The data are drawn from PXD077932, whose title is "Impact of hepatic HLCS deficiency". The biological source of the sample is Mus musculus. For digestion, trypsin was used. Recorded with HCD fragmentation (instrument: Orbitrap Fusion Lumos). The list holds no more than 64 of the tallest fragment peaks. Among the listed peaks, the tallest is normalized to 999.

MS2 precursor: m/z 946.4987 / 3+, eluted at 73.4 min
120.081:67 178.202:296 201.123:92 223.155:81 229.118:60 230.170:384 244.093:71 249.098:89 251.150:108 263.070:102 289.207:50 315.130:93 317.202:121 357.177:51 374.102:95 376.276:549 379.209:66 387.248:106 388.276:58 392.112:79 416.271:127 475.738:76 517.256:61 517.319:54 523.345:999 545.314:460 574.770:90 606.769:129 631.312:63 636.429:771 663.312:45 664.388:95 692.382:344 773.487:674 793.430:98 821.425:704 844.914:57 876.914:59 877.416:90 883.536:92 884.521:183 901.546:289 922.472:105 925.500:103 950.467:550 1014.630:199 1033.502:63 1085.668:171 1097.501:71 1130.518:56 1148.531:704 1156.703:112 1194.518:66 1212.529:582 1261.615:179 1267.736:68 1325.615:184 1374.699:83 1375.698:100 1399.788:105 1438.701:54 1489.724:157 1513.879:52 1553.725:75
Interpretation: [+229.1629]-SVEFEEM[+15.9949]DILDQAALQHLFK[+229.1629] (high)
Modified residues: a TMT 6/10/11-plex tag on the N-terminus, oxidation on M7 and a TMT 6/10/11-plex tag on K20 | Bonds covered: 19 of 19 | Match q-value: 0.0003 | Stretches of unproven order: none
Peak annotations: 376.276 = y1 +K[+229.1629], 523.345 = y2 +F, 636.429 = y3 +L, 773.487 = y4 +H, 387.248 = y4^2+, 901.546 = y5 +Q, 1014.630 = y6 +L, 1085.668 = y7 +A, 1156.703 = y8 +A, 1399.788 = y10 +DQ, 317.202 = b1 +[+229.1629]-S, 416.271 = b2 +V, 545.314 = b3 +E, 692.382 = b4 +F, 821.425 = b5 +E, 950.467 = b6 +E, 1097.501 = b7 +M[+15.9949], 1212.529 = b8 +D, 1325.615 = b9 +I, 1438.701 = b10 +L, 1553.725 = b11 +D, 884.521 = y5-NH3, 1267.736 = y9-NH3, 1033.502 = b7-CH4SO, 1148.531 = b8-CH4SO, 1194.518 = b8-H2O, 1261.615 = b9-CH4SO, 1374.699 = b10-CH4SO, 1489.724 = b11-CH4SO, 289.207 = a1, 388.276 = a2, 517.319 = a3, 664.388 = a4, 793.430 = a5, 922.472 = a6, 201.123 = int(VE-CO), 223.155 = int(HL-CO), 229.118 = int(VE), 244.093 = int(DQ), 251.150 = int(HL), 263.070 = int(M[+15.9949]D), 315.130 = int(DQA), 357.177 = int(LDQ), 374.102 = int(EM[+15.9949]D-H2O), 379.209 = int(LQH), 392.112 = int(EM[+15.9949]D), 120.081 = imm. F, 230.170 = whole tag, 1375.698 = b10-CH4SO M+1